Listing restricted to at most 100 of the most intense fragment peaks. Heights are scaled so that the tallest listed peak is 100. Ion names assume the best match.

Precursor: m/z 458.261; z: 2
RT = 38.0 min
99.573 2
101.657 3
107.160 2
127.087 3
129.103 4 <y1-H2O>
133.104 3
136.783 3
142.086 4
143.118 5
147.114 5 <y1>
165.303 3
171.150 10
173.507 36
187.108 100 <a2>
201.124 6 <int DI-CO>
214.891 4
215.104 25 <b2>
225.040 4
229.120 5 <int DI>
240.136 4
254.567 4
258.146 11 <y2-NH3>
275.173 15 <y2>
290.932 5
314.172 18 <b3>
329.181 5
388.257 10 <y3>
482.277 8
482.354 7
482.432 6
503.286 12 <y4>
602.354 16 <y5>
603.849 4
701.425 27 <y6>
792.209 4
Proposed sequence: DVVVDIQK (prob. 0.99)
Modifications: none; Molecular formula: C40H70N10O14; Monoisotopic mass: 914.5073 Da; Matched intensity: 66%; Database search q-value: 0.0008; Precursor neutral mass: 914.507 Da; Residues the ladder does not order: D1-V2

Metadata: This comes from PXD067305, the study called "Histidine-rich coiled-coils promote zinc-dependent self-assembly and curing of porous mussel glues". The origin of the sample is Mytilus edulis. Proteins were cut into peptides with trypsin. These spectra were measured on Orbitrap Fusion.